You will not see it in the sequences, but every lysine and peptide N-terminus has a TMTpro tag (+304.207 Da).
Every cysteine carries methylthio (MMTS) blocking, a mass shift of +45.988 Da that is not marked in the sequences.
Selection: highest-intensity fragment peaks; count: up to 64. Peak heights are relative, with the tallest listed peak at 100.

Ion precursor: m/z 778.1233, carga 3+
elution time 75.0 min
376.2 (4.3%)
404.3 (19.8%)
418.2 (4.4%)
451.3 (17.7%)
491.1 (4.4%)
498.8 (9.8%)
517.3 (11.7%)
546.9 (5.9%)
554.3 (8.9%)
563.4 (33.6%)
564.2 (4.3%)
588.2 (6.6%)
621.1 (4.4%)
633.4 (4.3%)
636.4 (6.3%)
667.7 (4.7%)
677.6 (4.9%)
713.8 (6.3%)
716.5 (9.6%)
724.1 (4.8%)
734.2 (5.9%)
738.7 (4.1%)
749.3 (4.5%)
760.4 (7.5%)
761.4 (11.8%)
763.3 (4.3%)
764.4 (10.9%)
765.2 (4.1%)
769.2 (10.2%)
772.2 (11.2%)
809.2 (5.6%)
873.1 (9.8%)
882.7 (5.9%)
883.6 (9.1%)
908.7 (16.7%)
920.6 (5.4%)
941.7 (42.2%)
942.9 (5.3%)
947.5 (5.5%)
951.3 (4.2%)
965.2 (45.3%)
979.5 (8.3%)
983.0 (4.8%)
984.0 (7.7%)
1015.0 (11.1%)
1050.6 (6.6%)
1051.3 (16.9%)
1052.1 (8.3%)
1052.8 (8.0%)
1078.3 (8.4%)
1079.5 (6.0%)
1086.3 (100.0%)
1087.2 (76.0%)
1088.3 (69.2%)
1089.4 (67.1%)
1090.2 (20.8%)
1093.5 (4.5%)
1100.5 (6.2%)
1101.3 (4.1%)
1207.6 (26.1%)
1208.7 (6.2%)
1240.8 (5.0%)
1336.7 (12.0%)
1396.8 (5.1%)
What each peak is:
376.2 → a1
404.3 → b1
451.3 → y1
498.8 → y3^2+
517.3 → b2
546.9 → b7^2+
563.4 → y4^2+
677.6 → y6^2+
716.5 → b4 or b10-H2O^2+
772.2 → p-H2O^3+
809.2 → y8^2+
873.1 → y9^2+
883.6 → y2
908.7 → y10^2+
941.7 → b11^2+
965.2 → y11^2+
979.5 → b6
1207.6 → b8
1208.7 → b8 M+1
1240.8 → y5
1336.7 → b9
Call: VLAQCNIDELKK, high
Precursor error: +0.2 ppm
Protein: Kinase D-interacting substrate of 220 kDa (KIDINS220, Q9ULH0)
Organism: Homo sapiens

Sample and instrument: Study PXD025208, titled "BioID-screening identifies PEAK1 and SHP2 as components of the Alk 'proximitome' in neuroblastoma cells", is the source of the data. Organism(s): Homo sapiens. Experimental condition: strain: neuroblastoma cell line expressing inducible ALK-BirA*; material: cells; extract: streptavidin pull-down of biotinylated proteins. For digestion, trypsin was used. Run on Orbitrap Fusion Lumos, fragmented with CID. Fragment masses are of low resolution, good to about 0.5 m/z.